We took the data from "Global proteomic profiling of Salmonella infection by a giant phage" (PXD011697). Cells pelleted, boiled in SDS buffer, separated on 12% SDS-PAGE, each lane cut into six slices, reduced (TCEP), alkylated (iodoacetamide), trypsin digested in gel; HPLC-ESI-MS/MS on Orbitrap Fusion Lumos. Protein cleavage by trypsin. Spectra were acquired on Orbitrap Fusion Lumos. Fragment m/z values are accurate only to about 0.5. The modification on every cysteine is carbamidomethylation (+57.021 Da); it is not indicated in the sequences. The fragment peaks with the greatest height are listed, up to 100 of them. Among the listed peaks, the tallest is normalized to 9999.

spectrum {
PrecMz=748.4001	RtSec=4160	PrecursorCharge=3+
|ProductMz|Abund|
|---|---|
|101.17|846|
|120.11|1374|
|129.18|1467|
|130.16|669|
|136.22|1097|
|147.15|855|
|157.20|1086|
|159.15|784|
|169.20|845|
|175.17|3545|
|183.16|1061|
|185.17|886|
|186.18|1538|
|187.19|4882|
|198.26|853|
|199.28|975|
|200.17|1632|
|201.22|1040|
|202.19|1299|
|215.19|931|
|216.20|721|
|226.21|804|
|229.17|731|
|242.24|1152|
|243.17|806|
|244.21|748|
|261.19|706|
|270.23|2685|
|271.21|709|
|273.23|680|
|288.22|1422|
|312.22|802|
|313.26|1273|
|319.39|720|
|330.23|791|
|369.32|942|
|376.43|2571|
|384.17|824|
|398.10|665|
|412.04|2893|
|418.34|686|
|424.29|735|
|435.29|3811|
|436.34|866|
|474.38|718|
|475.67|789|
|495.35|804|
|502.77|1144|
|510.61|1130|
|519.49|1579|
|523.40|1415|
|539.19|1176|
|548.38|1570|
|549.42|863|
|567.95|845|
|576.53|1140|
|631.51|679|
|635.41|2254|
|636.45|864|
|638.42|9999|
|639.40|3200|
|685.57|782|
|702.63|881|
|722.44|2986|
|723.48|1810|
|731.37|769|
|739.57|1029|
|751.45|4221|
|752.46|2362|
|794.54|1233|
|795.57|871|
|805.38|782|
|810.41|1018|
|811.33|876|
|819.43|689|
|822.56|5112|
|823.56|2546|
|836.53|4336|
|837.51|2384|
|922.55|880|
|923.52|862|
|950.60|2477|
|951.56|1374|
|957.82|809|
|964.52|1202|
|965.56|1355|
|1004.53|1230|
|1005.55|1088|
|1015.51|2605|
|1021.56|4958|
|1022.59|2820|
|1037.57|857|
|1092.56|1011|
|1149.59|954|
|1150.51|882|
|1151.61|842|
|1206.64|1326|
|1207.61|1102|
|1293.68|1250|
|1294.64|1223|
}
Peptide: RLPGVDIAQSGGAGQNSSIFIR
Confidence: near certain, 99%
Modifications: none
Formula: C96H159N31O31
Error: -1.5 ppm
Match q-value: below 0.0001
Ion assignments:
- 175.17: y1 +R
- 288.22: y2 +I
- 435.29: y3 +F
- 548.38: y4 +I
- 635.41: y5 +S
- 722.44: y6 +S
- 836.53: y7 +N
- 964.52: y8 +Q
- 1021.56: y9 +G
- 1092.56: y10 +A
- 1149.59: y11 +G
- 1206.64: y12 +G
- 1293.68: y13 +S
- 270.23: b2 +RL
- 424.29: b4 +PG
- 523.40: b5 +V
- 638.42: b6 +D
- 751.45: b7 +I
- 376.43: b7 2+
- 822.56: b8 +A
- 412.04: b8 2+
- 950.60: b9 +Q
- 475.67: b9 2+
- 1037.57: b10 +S
- 519.49: b10 2+
- 576.53: b12 2+ +GG
- 418.34: y3-NH3
- 819.43: y7-NH3
- 1004.53: y9-NH3
- 631.51: b14-H2O 2+
- 129.18: a1
- 242.24: a2
- 495.35: a5
- 922.55: a9
- 794.54: a8 or y16-H2O 2+
- 120.11: imm. F
- 436.34: y3 isotope
- 636.45: y5 isotope
- 639.40: b6 isotope
- 723.48: y6 isotope
- 752.46: b7 isotope
- 823.56: b8 isotope
- 837.51: y7 isotope
- 951.56: b9 isotope
- 1022.59: y9 isotope
- 1207.61: y12 isotope
- 1294.64: y13 isotope